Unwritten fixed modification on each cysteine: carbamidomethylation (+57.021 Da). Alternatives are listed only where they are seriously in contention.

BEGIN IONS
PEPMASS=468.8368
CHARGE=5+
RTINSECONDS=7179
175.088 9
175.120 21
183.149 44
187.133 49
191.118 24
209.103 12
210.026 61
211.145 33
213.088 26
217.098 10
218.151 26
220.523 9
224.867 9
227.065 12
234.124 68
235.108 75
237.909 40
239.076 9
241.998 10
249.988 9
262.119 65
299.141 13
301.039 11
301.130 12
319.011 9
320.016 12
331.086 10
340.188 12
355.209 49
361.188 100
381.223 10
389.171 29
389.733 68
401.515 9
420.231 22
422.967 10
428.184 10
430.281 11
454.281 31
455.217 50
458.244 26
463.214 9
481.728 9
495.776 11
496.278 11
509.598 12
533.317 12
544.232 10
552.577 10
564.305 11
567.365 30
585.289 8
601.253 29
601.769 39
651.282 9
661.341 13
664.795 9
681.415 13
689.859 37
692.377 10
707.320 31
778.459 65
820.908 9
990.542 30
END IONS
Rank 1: NFVPLEDFGGHHPDPNLVHAK
Chance of being right: 0.99
Not ruled out: none close
Molecular formula: C107H154N30O30; Monoisotopic mass: 2339.1447 Da; Precursor neutral mass: 2339.148 Da; Order not shown by the fragments: N1-F2, L5-E6, D7-F8, G10-H11, P13-D14, A20-K21
Fragment annotation: 361.188 b3, 389.733 y7++, 234.124 a2, 778.459 y7, 262.119 b2, 455.217 PLED internal, 355.209 y3, 183.149 PL-CO internal, 689.859 y13++, 211.145 PL internal, 454.281 y4, 990.542 y9, 567.365 y5, 389.171 GGHH internal, 218.151 y2, 213.088 PD internal, 458.244 b4, 661.341 y12++, 681.415 y6, 340.188 PLE internal, 209.103 HA internal, 564.305 y10++, 496.278 y9++ isotope, 495.776 y9++, 381.223 y7-NH3++, 820.908 y15++

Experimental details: The digest was prepared with trypsin. Instrument of acquisition: Q Exactive.